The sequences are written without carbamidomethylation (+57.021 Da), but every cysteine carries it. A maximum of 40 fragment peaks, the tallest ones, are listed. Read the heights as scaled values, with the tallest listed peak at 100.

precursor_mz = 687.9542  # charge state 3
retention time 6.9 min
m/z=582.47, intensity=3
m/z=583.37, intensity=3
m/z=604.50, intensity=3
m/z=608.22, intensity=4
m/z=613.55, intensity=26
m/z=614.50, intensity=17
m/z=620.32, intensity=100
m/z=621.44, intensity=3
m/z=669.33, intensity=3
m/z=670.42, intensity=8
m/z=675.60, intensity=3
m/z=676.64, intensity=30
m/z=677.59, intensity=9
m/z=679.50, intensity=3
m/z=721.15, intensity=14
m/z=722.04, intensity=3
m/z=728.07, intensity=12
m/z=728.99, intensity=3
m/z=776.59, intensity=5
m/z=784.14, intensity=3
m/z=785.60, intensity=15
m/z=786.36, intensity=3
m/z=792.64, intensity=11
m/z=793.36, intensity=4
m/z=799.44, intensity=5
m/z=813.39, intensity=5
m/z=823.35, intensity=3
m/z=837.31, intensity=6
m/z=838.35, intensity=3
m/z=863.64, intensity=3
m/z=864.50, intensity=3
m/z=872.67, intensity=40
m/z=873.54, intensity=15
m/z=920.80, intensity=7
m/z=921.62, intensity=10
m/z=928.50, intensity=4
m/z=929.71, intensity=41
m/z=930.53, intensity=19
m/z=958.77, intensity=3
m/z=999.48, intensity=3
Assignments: 670.42 (y5+), 799.44 (y6+), 928.50 (y7+), 999.48 (y8+), 728.07 (y12++), 792.64 (y13++), 872.67 (y14++), 929.71 (y15++), 608.22 (b5+), 823.35 (b7+), 620.32 (y10++ or y15+++)
Best candidate: GFNCESKPE(+14.02)AEETCFDK (prob. 0.65); GFNCE(+14.02)SKPEAEETCFDK (prob. 0.05); GFNCESKPEAEE(+14.02)TCFDK (prob. 0.05); other (prob. 0.25)
Localization is not certain.

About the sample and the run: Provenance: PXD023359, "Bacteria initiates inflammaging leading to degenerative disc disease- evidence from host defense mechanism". The sample analysed here came from Homo sapiens. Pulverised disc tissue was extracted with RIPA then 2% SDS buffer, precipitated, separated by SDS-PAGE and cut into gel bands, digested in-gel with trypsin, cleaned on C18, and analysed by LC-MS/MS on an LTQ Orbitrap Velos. The sample: clinical group: degenerated disc. The protease used was trypsin. Instrument and fragmentation method: LTQ Orbitrap Velos, CID. Expect fragment mass errors of up to 0.5 m/z.